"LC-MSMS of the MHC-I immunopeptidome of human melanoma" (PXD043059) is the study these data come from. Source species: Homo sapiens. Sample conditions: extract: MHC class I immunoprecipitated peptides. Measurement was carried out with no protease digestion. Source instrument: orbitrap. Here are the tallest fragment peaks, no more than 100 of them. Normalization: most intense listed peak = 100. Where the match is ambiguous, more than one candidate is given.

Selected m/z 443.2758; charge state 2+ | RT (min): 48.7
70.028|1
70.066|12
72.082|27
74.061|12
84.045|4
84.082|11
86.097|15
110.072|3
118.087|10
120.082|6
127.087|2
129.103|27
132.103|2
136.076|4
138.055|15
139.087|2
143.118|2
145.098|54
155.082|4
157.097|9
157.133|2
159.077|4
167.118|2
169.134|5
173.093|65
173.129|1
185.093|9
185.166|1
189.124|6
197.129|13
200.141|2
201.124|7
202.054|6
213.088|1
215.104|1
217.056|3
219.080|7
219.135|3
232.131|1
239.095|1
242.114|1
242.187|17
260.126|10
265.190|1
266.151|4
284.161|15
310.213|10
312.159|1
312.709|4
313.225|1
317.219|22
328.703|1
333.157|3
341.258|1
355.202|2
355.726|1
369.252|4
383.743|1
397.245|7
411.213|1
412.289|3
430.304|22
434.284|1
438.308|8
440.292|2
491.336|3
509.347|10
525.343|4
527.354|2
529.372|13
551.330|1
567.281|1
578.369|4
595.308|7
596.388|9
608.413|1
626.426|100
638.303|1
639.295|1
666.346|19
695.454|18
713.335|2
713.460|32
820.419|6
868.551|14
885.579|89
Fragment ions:
y1 +V	118.087
y2 +A	189.124
y3 +K	317.219
y4 +I	430.304
y5 +V	529.372
y5^2+	265.190
y6 +P	626.426
y7 +S	713.460
b2 +TA	173.093
b3 +S	260.126
y7-18	695.454
y8-18^2+	383.743
b2-18	155.082
b3-18	242.114
a1	74.061
a2	145.098
a3	232.131
internal SP-28	157.097
internal AS	159.077
internal PV-28	169.134
internal SP	185.093
internal PV	197.129
internal KA	200.141
internal IK	242.187
internal SPV-18	266.151
internal SPV	284.161
internal PVI	310.213
internal IKA	313.225
internal VIK	341.258
internal ASPV	355.202
internal SPVI	397.245
internal PVIK	438.308
internal PVIKA	509.347
imm(P)	70.066
imm(V)	72.082
imm(K-17)	84.082
imm(L/I)	86.097
Plausible peptides:
* TASPVIKAV [99%]
Error: +4.4 ppm
Matched intensity: 66%
Cleavages seen: 7 of 8
Species: Homo sapiens
Measured neutral mass: 884.537 Da